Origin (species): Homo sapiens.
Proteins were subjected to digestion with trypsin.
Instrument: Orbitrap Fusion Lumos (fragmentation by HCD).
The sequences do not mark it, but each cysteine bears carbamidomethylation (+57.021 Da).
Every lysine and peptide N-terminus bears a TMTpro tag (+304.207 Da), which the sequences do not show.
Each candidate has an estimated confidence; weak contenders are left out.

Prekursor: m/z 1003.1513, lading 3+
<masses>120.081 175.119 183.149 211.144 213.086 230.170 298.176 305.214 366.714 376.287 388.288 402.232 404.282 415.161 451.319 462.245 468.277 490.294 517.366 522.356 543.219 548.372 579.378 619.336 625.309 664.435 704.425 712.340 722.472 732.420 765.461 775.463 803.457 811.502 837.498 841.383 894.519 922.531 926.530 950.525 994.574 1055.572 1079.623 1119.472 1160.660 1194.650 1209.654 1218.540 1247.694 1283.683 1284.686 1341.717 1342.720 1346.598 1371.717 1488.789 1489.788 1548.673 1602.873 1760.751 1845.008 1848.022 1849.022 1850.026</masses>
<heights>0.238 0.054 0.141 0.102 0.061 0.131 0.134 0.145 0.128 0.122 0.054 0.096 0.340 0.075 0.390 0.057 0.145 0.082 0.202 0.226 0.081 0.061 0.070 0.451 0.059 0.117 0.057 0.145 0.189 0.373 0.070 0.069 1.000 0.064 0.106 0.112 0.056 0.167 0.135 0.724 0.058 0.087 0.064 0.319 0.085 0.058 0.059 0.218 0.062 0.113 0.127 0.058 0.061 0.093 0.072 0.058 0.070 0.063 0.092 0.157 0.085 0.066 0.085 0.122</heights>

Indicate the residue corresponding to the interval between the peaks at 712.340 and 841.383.
A difference of 129.043 is observed; it matches glutamate (E), residue mass 129.043.

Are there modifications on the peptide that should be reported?
Yes, modified as follows: oxidation on W12.

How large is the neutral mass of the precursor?
Multiplying (m/z − 1.00728) by 3 gives a neutral mass of 3006.432 Da.

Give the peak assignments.
y(1) +R 175.119 | y(3) +TW 462.245 | y(4) +Y 625.309 | y(5) +S 712.340 | y(6) +E 841.383 | y(8) +DY 1119.472 | y(9) +V 1218.540 | y(10) +Q 1346.598 | y(11) +W[Oxidation] 1548.673 | y(13) +PD 1760.751 | b(2) +GQ 490.294 | b(3) +E 619.336 | b(4) +L 732.420 | b(5) +A 803.457 | b(6) +F 950.525 | b(8) +PL 1160.660 | b(9) +S 1247.694 | a(4) 704.425 | a(5) 775.463 | a(6) 922.531 | PL-CO internal 183.149 | PL internal 211.144 | PD internal 213.086 | PLS internal 298.176 | PDW[Oxidation] internal 415.161 | PDW[Oxidation]Q internal 543.219 | imm. F 120.081 | cleaved tag 305.214

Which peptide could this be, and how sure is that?
1) GQELAFPLSPDW[Oxidation]QVDYESYTWR [90%]